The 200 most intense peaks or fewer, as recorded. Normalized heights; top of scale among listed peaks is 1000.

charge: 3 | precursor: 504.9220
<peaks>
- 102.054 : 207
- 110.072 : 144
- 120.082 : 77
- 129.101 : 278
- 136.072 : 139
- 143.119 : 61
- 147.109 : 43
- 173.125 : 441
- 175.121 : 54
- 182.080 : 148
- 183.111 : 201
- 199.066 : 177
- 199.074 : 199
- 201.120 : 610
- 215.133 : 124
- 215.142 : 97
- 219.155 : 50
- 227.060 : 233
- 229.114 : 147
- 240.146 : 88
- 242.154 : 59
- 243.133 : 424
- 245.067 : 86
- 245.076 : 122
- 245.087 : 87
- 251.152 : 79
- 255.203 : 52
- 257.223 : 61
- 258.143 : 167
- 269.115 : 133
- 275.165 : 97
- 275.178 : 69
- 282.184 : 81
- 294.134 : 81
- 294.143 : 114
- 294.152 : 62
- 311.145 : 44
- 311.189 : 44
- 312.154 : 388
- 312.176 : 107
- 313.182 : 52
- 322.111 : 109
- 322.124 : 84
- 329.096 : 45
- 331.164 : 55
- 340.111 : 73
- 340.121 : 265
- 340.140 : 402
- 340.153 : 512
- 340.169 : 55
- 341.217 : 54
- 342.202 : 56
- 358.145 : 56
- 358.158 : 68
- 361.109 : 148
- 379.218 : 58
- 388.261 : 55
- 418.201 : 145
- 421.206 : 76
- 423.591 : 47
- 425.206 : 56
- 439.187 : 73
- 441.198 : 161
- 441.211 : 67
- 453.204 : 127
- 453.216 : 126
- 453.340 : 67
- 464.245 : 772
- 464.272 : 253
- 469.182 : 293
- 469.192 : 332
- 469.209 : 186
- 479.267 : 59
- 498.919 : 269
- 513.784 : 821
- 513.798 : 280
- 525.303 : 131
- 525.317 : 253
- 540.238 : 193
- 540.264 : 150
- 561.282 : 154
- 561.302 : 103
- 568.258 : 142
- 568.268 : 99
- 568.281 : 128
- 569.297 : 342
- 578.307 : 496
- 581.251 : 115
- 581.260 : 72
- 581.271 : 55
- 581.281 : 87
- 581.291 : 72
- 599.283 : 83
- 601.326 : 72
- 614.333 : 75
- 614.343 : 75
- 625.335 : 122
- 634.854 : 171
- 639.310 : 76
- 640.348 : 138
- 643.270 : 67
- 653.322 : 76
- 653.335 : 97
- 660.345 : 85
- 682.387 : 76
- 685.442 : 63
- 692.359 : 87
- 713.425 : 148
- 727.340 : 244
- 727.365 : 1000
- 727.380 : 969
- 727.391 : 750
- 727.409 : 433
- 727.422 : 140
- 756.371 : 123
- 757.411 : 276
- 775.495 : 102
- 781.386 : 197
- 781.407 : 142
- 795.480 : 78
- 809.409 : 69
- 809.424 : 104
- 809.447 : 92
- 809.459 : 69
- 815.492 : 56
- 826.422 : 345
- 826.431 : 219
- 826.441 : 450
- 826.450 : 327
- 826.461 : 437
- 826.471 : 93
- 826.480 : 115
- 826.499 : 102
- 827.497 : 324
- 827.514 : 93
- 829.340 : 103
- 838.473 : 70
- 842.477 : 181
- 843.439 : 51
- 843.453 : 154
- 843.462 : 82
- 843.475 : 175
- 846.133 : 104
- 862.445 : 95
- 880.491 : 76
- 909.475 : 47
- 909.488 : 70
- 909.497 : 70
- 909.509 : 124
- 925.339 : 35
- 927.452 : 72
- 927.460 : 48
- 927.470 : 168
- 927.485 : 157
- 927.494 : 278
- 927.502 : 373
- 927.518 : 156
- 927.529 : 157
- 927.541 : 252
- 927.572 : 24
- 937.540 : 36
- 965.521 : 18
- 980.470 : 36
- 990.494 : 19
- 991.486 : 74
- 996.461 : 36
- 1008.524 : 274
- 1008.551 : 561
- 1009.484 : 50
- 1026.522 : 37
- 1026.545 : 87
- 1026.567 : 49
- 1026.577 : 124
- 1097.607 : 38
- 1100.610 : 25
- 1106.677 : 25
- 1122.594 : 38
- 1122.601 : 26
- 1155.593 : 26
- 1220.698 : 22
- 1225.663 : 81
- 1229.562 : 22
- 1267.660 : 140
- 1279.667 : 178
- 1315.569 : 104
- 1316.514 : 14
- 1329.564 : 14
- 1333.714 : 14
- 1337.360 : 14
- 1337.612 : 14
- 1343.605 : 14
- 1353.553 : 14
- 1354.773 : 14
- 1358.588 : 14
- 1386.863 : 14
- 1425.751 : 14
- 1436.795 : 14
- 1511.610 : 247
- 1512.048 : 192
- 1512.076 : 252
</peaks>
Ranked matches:
1. EDLEVTVSDHIQK (99%)
Precursor mass error: -1.7 ppm | Intensity explained: 31% | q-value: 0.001 | Precursor neutral mass: 1511.744 Da | Order not shown by the fragments: none
Peak labels: 102.054 (a1), 110.072 (H immonium), 129.101 (y1-H2O), 147.109 (y1), 227.060 (b2-H2O), 245.076 (b2), 258.143 (y2-NH3), 275.165 (y2), 312.154 (y5-NH3 2+), 322.111 (internal-SDH-H2O), 340.121 (internal-SDH), 340.153 (b3-H2O), 342.202 (internal-LEV), 358.158 (b3), 388.261 (y3), 453.216 (internal-SDHI), 464.245 (y8 2+), 469.192 (b4-H2O), 498.919 (p-H2O 3+), 513.784 (y9 2+), 525.317 (y4), 568.258 (b5-H2O), 569.297 (y10-H2O 2+), 578.307 (y10 2+), 634.854 (y11 2+), 640.348 (y5), 692.359 (y12 2+), 727.380 (y6), 809.424 (y7-NH3), 826.441 (y7), 909.509 (y8-H2O), 927.485 (y8), 1008.551 (y9-H2O), 1026.577 (y9), 1155.593 (y10)

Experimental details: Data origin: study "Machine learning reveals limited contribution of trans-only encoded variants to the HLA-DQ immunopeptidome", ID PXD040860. Sample species: Homo sapiens. Conditions of this sample: run type: fraction series; strain: IHW09060; material: HLA-homozygous B lymphoblastoid cells; medium: RPMI with 15% fetal bovine serum and sodium pyruvate; extract: HLA-DQ-bound peptides (SPVL3 antibody affinity eluate); fraction: RP-HPLC fraction 19. These are peptides measured without any protease digest. The instrument was TripleTOF 5600.